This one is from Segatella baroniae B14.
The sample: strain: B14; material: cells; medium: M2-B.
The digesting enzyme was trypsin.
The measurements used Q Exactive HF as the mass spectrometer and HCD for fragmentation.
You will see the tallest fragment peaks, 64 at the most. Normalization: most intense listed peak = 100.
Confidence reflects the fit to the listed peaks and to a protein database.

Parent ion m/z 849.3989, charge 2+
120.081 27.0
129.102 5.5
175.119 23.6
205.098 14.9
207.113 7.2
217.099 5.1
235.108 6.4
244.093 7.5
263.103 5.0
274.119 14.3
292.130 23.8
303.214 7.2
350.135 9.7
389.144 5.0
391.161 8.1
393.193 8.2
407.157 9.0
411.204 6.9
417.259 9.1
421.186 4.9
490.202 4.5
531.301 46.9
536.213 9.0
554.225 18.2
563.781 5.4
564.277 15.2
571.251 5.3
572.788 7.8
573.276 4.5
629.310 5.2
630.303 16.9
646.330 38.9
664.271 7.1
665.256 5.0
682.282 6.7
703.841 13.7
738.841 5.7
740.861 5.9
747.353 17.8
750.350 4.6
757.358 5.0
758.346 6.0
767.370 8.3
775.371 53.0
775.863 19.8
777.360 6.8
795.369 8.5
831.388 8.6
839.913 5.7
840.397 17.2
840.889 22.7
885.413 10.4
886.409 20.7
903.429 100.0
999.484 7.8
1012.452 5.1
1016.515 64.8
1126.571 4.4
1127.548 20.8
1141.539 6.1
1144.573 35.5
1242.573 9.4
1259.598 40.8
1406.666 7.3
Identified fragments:
175.119 → y(1)
303.214 → y(2)
417.259 → y(3)
531.301 → y(4)
646.330 → y(5)
775.371 → y(6)
903.429 → y(7)
1016.515 → y(8)
1144.573 → y(9)
572.788 → y(9)++
1259.598 → y(10)
630.303 → y(10)++
1406.666 → y(11)
703.841 → y(11)++
747.353 → y(12)++
775.863 → y(13)++
205.098 → b(2)
292.130 → b(3)
554.225 → b(5)
682.282 → b(6)
795.369 → b(7)
757.358 → y(6)-H2O
758.346 → y(6)-NH3
885.413 → y(7)-H2O
886.409 → y(7)-NH3
999.484 → y(8)-NH3
1126.571 → y(9)-H2O
1127.548 → y(9)-NH3
563.781 → y(9)-H2O++
564.277 → y(9)-NH3++
1242.573 → y(10)-NH3
738.841 → y(12)-NH3++
274.119 → b(3)-H2O
421.186 → b(4)-H2O
536.213 → b(5)-H2O
664.271 → b(6)-H2O
665.256 → b(6)-NH3
777.360 → b(7)-H2O
767.370 → a(7)
840.397 → prec-H2O++
840.889 → prec-NH3++
207.113 → SF-CO internal
217.099 → SF-H2O internal
235.108 → SF internal
244.093 → DQ internal
263.103 → FD internal
350.135 → SFD internal
391.161 → FDQ internal
407.157 → GSFD internal
120.081 → imm F
Best candidate: FGSFDQLQEDNNKR - almost certain
Mods: none | Elemental formula: C72H108N22O26 | Theoretical neutral mass: 1696.7805 Da | Error: +1.6 ppm | Matched intensity: 91% | Cleavages seen: 13 of 13 | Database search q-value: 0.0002 | Protein: Endopeptidase PepO (pepO, D8DYM9) | Residues: 54-67 | Species: Segatella baroniae | Measured neutral mass: 1696.783 Da | Order not shown by the fragments: none